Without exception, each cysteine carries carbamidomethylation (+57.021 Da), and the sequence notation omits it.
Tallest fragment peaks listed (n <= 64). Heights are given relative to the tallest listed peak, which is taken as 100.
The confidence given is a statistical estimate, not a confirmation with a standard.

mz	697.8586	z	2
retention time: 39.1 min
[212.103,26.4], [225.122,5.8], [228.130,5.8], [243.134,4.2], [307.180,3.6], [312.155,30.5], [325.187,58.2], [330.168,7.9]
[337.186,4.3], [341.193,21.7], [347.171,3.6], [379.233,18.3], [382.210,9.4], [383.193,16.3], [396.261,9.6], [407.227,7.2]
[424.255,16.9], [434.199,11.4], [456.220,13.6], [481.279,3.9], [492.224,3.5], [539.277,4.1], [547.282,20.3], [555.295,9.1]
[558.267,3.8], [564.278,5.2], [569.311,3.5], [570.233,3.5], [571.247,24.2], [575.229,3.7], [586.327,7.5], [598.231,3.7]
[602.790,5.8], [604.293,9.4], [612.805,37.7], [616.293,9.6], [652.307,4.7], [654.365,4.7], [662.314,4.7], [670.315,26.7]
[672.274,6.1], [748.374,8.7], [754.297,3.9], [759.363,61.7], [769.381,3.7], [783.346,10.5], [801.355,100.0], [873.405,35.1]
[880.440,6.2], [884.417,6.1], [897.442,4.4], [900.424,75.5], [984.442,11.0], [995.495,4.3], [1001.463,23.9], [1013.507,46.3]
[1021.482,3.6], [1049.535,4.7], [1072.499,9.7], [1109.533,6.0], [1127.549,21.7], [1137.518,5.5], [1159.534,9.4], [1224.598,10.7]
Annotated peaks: y7 (801.36); y8 (900.42); internal-IPN (325.19); y9 (1013.51); y11++ (612.81); y6 (670.32); internal-PN (212.10); y5 (571.25); y3 (341.19); y10 (1127.55); internal-PNLV (424.26); y4 (456.22); y11 (1224.60); y7-H2O (783.35); b12-NH3++ (616.29); b4 (382.21); y11-NH3++ (604.29); internal-PNLVM (555.30); y10-H2O (1109.53); y10++ (564.28); internal-PNLVMV (654.37); y6-H2O (652.31); y9-H2O (995.50)
Peptide call: GIPNLVMVDDHGK
Match confidence: 99%
Error: +0.2 ppm
Intensity explained: 58%
Bond coverage: 9 of 12
Observed mass: 1393.703 Da
Stretches of unproven order: G1-I2, H11-K13

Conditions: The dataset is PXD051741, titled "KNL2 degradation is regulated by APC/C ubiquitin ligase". Species: Arabidopsis thaliana. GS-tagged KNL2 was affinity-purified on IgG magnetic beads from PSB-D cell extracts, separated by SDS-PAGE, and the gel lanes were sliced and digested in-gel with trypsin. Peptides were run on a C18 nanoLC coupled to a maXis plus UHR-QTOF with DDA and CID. Recorded for this sample: extract: IgG bead affinity purification, in-gel tryptic digest. Peptides were generated by digestion with trypsin. Instrument used: maXis.